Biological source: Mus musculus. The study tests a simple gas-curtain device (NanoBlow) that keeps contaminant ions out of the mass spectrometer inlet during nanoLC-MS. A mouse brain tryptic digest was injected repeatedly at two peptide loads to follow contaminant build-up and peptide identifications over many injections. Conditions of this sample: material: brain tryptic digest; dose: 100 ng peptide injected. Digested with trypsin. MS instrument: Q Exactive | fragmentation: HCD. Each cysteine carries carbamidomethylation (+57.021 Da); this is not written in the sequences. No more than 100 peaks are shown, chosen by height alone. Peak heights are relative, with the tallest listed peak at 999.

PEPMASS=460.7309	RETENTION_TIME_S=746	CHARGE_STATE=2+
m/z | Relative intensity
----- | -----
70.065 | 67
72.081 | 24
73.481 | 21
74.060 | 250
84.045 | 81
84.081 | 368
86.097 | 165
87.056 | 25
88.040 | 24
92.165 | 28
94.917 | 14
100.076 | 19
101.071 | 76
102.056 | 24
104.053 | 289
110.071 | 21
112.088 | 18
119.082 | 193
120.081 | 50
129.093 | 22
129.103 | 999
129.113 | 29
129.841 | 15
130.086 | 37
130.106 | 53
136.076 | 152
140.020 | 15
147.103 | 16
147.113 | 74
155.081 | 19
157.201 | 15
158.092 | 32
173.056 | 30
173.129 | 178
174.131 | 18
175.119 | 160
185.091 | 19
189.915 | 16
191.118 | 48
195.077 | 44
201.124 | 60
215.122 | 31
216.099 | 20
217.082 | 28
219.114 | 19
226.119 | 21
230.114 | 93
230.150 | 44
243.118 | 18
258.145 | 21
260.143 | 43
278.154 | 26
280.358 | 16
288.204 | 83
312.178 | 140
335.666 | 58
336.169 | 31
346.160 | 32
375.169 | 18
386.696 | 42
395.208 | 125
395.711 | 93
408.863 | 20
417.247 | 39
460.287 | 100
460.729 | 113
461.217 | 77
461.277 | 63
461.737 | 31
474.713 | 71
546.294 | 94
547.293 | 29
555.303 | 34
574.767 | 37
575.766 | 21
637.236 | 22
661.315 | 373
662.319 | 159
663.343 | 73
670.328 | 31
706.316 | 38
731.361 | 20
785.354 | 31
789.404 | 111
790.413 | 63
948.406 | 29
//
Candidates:
1) MKDEELR, probability 99%
Chemical formula: C37H65N11O14S; Precursor mass error: +4.3 ppm; Organism: Mus musculus; Precursor neutral mass: 919.447 Da
Annotated peaks: 661.315 is y5 | 84.081 is imm. K-NH3 | 104.053 is imm. M | 86.097 is imm. L/I | 175.119 is y1 | 662.319 is y5 isotope | 395.208 is y6++ | 460.729 is parent++ | 789.404 is y6 | 546.294 is y4 | 395.711 is y6++ isotope | 288.204 is y2 | 84.045 is imm. E-H2O | 790.413 is y6 isotope | 260.143 is b2 | 386.696 is y6-NH3++ | 417.247 is y3 | 158.092 is y1-NH3 | 547.293 is y4 isotope | 129.113 is imm. R | 102.056 is imm. E | 88.040 is imm. D | 243.118 is b2-NH3 | 112.088 is imm. R-NH3 | 375.169 is b3